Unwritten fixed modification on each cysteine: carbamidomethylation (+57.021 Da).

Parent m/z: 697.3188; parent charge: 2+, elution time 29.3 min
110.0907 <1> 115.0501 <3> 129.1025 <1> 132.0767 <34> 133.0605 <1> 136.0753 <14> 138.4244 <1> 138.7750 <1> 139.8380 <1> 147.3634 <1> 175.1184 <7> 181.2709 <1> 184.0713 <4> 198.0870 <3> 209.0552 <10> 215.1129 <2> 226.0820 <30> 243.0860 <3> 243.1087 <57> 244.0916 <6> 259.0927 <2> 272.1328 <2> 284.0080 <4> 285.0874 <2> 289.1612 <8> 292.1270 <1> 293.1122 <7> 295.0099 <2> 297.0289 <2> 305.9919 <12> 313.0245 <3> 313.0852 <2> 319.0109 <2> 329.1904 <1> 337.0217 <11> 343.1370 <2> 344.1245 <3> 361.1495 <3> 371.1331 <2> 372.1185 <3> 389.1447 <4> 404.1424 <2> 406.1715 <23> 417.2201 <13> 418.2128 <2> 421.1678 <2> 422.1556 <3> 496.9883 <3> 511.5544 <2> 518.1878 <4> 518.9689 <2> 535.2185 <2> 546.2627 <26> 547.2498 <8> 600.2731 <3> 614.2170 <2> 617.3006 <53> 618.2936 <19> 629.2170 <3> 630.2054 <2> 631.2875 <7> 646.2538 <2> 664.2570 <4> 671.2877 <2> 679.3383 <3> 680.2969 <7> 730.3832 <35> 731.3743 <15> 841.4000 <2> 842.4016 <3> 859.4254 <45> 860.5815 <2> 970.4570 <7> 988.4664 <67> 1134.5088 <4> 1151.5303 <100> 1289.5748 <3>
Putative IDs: {"[+43.0058]-AQYEELAEQNR": 0.99}
Mods: carbamylation on the N-terminus; Monoisotopic mass: 1392.6270 Da; Error: -2.8 ppm; Share of listed intensity explained: 72%; Cleavages seen: 10 of 10; Taxon: Homo sapiens; Observed mass: 1392.623 Da; Order not shown by the fragments: none
Identified fragments: y1 (175.1184), y2 (289.1612), y3 (417.2201), y4 (546.2627), y5 (617.3006), y6 (730.3832), y7 (859.4254), y8 (988.4664), y9 (1151.5303), b1 (115.0501), b2 (243.1087), b3 (406.1715), b4 (535.2185), b5 (664.2570), y2-NH3 (272.1328), y5-NH3 (600.2731), y7-NH3 (842.4016), y8-H2O (970.4570), y9-NH3 (1134.5088), y10-H2O²⁺ (631.2875), b2-NH3 (226.0820), b3-NH3 (389.1447), b4-NH3 (518.1878), a2 (215.1129), internal-EE (259.0927), internal-QY (292.1270), internal-YE (293.1122), internal-YEE-H2O (404.1424), internal-YEE (422.1556), imm. Y (136.0753)

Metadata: The sample material stems from Homo sapiens. The protease used was trypsin. Note that fragmentation was by HCD.